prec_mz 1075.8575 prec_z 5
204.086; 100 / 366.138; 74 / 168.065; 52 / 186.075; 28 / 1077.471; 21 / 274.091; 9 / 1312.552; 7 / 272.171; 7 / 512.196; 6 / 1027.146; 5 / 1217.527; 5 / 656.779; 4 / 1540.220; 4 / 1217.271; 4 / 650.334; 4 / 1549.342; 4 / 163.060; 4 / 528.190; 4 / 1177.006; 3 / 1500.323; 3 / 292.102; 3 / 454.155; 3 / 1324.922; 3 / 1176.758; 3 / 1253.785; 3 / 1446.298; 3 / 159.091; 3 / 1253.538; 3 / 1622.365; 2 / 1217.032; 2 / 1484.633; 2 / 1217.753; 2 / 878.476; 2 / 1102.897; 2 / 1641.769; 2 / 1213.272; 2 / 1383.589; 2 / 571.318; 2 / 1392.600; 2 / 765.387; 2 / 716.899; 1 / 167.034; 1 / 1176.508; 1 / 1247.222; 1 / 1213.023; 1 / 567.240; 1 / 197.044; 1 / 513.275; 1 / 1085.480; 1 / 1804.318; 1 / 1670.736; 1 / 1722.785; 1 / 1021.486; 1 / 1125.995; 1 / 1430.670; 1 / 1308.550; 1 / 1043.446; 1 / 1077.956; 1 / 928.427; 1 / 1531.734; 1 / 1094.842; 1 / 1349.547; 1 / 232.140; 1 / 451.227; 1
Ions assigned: 159.091 = imm. W | 168.065 = HexNAc-2H2O | 186.075 = HexNAc-H2O | 204.086 = HexNAc | 366.138 = HexHexNAc | 451.227 = b4+ | 512.196 = HexHexNAcFuc | 513.275 = y5+ | 528.190 = Hex2HexNAc | 650.334 = y6+ | 656.779 = y12++ | 765.387 = b8+ | 878.476 = b9+ | 928.427 = y8+ | 1027.146 = Y1+++ | 1043.446 = y9+ | 1094.842 = Y2+++ | 1312.552 = y12+ | 1383.589 = y13+ | 1484.633 = y14+ | 1540.220 = Y1++ | 1641.769 = Y2++ | 1670.736 = y15+ | 1722.785 = Y3++
Match: AEIHGGSLINLTWTAPGDDYDHGTAHK plus an N-glycan near 2499 Da; its composition is open
Reliability: 90%
Precursor neutral mass: 5374.251 Da

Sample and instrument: Protease: trypsin. The experiment used HCD for fragmentation.